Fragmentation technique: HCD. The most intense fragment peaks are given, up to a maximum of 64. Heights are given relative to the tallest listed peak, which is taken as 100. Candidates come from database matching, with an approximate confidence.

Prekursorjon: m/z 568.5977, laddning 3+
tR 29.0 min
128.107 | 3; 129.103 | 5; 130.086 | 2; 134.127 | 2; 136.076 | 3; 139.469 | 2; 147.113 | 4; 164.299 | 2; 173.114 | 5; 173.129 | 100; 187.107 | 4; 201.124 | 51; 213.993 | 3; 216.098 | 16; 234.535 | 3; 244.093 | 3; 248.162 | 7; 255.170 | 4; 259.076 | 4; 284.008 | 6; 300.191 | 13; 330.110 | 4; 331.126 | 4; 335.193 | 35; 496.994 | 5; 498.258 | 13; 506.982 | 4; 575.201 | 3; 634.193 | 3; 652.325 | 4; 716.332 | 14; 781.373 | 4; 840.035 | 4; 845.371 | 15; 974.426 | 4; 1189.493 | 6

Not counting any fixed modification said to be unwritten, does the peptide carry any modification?
Yes, modified as follows: oxidation on M10.

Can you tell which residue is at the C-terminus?
Lysine [K].

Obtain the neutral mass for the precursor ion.
1702.771 Da, calculated as (m/z − 1.00728) × 3.

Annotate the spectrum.
173.13: a2+
201.12: b2+
335.19: y3+
216.10: SQ internal
845.37: y7+
716.33: y6+
498.26: y4+
300.19: b3+
248.16: y2+
1189.49: y10+
129.10: y1-H2O+
331.13: SQD internal
147.11: y1+
781.37: y7-CH4SO+
187.11: VS internal
136.08: Y immonium
244.09: QD internal
130.09: y1-NH3+

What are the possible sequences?
1. SLVSQDTQEM[Oxidation]AYSTK (confidence 99%)

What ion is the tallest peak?
Ion: a2+. m/z: 173.129. Corresponds to the first 2 residues (SL), charge 1+, minus CO.

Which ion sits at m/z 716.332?
The ion at m/z 716.332 is y6+, corresponding to the last 6 residues (MAYSTK), charge 1+.